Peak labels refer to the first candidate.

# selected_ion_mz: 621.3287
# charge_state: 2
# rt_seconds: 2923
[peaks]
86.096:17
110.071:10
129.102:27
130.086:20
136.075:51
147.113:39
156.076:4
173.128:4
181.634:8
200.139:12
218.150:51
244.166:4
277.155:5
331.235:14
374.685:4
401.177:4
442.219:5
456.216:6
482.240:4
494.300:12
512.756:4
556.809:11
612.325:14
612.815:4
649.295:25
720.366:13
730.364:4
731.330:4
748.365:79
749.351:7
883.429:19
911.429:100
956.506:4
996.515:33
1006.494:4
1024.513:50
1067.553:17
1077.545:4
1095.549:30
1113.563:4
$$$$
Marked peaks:
147.113 y1
218.150 y2
331.235 y3
494.300 y4
956.506 y8
556.809 y9 2+
401.177 b3
649.295 b5
748.365 b6
374.685 b6 2+
911.429 b7
456.216 b7 2+
1024.513 b8
512.756 b8 2+
1095.549 b9
129.102 y1-H2O
130.086 y1-NH3
200.139 y2-H2O
731.330 b6-NH3
1006.494 b8-H2O
1077.545 b9-H2O
720.366 a6
883.429 a7
996.515 a8
1067.553 a9
612.325 precursor-H2O 2+
612.815 precursor-NH3 2+
277.155 int(YL)
86.096 immonium L/I
136.075 immonium Y
Assignment: ERDTFVYLAK
ID confidence: 0.99
Elemental formula: C57H88N14O17; Error: -1.9 ppm; Intensity explained: 92%; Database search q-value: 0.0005; Observed mass: 1240.643 Da

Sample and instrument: Species of origin: Arabidopsis thaliana. Sample details: genotype: DCS3 overexpression (HA tag); treatment: immunoprecipitation bait DCS3 (HA tag). The protease here was trypsin. Instrument: Orbitrap Fusion, HCD.